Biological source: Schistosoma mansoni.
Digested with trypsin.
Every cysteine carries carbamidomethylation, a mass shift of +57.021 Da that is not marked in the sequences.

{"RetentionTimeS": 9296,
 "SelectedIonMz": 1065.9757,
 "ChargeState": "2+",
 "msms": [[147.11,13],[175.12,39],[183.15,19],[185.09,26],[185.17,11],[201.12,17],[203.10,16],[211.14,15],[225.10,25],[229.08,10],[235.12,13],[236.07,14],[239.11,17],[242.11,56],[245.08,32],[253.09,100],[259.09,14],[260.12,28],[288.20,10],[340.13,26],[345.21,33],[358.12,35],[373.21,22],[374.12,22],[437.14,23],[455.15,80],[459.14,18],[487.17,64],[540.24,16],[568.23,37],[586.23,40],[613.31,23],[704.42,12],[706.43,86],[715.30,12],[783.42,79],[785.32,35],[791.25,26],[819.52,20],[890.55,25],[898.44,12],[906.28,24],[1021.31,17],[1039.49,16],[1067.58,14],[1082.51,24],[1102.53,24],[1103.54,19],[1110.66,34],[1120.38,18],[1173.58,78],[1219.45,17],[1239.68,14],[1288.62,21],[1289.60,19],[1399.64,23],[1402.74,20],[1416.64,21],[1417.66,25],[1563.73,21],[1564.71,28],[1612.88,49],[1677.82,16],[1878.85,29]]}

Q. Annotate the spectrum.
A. y1 +R 175.12, y4 +YFQ 613.31, y6 +AV 783.42, y7 +D 898.44, y9 +GF 1102.53, y10 +A 1173.58, y12 +QD 1416.64, y13 +F 1563.73, y16 +SDL 1878.85, b2 +DH 253.09, b3 +S 340.13, b4 +D 455.15, b5 +L 568.23, b6 +F 715.30, y12-17 1399.64, b4-18 437.14, a2 225.10, a5 540.24

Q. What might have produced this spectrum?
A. DHSDLFQDAGFDAVYFQR (prob. 0.99)

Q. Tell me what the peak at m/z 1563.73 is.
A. Ion y13 is the peak at m/z 1563.73: the last 13 residues (FQDAGFDAVYFQR), charge 1+.

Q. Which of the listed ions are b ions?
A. b2, b3, b4, b5 and b6.